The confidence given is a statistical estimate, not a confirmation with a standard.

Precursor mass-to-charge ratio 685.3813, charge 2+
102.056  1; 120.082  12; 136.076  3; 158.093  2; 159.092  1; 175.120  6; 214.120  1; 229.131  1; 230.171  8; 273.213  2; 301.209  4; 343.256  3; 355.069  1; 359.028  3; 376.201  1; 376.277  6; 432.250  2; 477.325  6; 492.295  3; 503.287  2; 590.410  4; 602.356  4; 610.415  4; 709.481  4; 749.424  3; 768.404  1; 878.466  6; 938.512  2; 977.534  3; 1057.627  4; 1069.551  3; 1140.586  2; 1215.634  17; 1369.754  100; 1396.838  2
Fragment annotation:
imm E 102.056
imm F 120.082
y1-NH3 158.093
y1 175.120
y2-NH3 229.131
whole tag 230.171
a1 273.213
b1 301.209
y3-NH3 376.201
b2 432.250
y4 492.295
b3 503.287
b4 602.356
b5 749.424
y6 768.404
b6 878.466
y8 938.512
b7 977.534
y9 1069.551
precursor 1369.754
Shortlist:
#1 [+229.1629]-AMAVFEVFAR, probability 99%
Modified residues: a TMT 6/10/11-plex tag on the N-terminus
Error: +3.9 ppm
Share of listed intensity explained: 72%
Cleavages seen: 8 of 9
Observed mass: 1368.748 Da
Order not fixed by the main ion series: F8-A9

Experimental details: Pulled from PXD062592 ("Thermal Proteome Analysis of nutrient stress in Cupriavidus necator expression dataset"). The sample was sourced from Cupriavidus necator H16. Proteins were proteolysed with trypsin. Spectra from Q Exactive. Where isotope peaks gave a fragment's charge, it was converted to its singly charged m/z.